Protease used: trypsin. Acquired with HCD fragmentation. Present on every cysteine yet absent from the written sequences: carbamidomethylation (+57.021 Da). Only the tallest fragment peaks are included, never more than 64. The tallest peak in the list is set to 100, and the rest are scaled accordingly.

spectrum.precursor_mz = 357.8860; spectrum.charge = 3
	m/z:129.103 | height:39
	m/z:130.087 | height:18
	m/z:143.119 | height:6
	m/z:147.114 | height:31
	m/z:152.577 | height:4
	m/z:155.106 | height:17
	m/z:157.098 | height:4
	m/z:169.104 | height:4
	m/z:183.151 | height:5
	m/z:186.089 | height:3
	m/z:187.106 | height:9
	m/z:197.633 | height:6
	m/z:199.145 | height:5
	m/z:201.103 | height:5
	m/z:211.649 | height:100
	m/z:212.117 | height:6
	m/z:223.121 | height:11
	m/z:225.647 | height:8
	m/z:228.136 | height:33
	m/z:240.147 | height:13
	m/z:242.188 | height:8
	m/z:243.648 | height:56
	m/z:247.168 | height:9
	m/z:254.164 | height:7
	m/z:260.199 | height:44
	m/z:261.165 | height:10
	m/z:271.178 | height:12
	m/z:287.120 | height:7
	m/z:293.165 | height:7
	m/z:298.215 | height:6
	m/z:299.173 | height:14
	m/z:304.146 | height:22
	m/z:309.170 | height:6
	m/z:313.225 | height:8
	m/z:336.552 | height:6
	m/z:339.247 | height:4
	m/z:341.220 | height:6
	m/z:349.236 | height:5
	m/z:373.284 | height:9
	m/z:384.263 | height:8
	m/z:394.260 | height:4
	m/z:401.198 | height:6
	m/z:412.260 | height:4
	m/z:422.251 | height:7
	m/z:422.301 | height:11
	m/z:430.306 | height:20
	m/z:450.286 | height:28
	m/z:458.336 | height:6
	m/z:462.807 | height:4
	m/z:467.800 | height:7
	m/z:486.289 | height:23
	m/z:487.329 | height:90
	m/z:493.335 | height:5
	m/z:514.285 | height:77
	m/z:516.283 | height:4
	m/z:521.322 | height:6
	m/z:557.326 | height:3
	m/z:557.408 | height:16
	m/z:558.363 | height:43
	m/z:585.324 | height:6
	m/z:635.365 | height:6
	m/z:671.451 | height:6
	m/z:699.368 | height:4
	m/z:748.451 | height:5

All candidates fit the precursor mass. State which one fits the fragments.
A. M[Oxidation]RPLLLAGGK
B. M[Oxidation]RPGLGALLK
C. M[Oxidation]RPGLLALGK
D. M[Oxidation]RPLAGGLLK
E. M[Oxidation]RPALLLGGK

Option D, M[Oxidation]RPLAGGLLK.

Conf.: 0.99
Ion assignments:
m/z 487.329: y5
m/z 514.285: b4
m/z 260.199: y2
m/z 558.363: y6
m/z 129.103: y1-H2O
m/z 228.136: internal GGL
m/z 147.114: y1
m/z 450.286: b4-CH4SO
m/z 486.289: a4
m/z 304.146: b2
m/z 430.306: y4
m/z 130.087: y1-NH3
m/z 299.173: internal LAGG
m/z 240.147: b2-CH4SO
m/z 373.284: y3
m/z 242.188: y2-H2O
m/z 254.164: internal RP
m/z 293.165: b5^2
m/z 287.120: b2-NH3
m/z 635.365: b7-CH4SO
m/z 336.552: parent-CH4SO^3
m/z 585.324: b5
m/z 341.220: internal GGLL
m/z 521.322: b5-CH4SO
m/z 671.451: y7
m/z 401.198: b3
m/z 201.103: b3^2
m/z 748.451: b8-CH4SO
m/z 699.368: b7
m/z 152.577: b2^2
m/z 462.807: y9^2
m/z 186.089: internal AGG
m/z 557.326: a5